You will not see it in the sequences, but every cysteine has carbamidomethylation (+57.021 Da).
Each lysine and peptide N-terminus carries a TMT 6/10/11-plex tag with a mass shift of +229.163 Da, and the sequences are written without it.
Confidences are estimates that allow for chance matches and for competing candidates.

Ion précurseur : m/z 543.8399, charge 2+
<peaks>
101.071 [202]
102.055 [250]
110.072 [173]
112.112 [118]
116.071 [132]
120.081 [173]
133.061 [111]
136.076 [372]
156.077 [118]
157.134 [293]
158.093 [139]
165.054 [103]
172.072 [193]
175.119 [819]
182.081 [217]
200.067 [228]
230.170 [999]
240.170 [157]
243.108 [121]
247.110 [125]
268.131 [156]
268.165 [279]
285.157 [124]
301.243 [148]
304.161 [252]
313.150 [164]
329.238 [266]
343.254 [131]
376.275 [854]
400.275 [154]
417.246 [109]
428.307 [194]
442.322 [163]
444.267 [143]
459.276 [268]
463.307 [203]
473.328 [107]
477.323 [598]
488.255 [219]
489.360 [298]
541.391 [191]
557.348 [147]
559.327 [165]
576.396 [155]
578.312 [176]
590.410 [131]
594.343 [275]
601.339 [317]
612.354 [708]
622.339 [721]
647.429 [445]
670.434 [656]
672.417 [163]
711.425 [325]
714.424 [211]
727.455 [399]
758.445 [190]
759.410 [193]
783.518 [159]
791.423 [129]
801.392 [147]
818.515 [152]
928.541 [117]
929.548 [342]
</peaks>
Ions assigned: whole tag 230.17 | y1 175.12 | b4 670.43 | b1 329.24 | y2 304.16 | imm(E) 102.06 | b2 428.31 | b3 541.39 | y6 758.45 | b5 783.52 | a1 301.24 | y1-NH3 158.09 | y3 417.25
Top hit: VVLELER
Reliability: 98%
Modified residues: only the fixed ones
Precursor error: +0.5 ppm
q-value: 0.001
Source protein: N-acylethanolamine-hydrolyzing acid amidase (NAAA, Q02083)
Position in protein: 83-89
Residues whose order the peaks leave open: none

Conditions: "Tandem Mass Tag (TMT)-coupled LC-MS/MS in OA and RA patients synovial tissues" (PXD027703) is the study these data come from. Sample from Homo sapiens. Sample conditions: run type: fraction series; material: synovial tissue; mixed groups: rheumatoid arthritis pools and osteoarthritis pools; extract: high pH reversed-phase peptide fraction. Peptides were produced with trypsin as the protease. Recorded with HCD fragmentation (instrument: Q Exactive).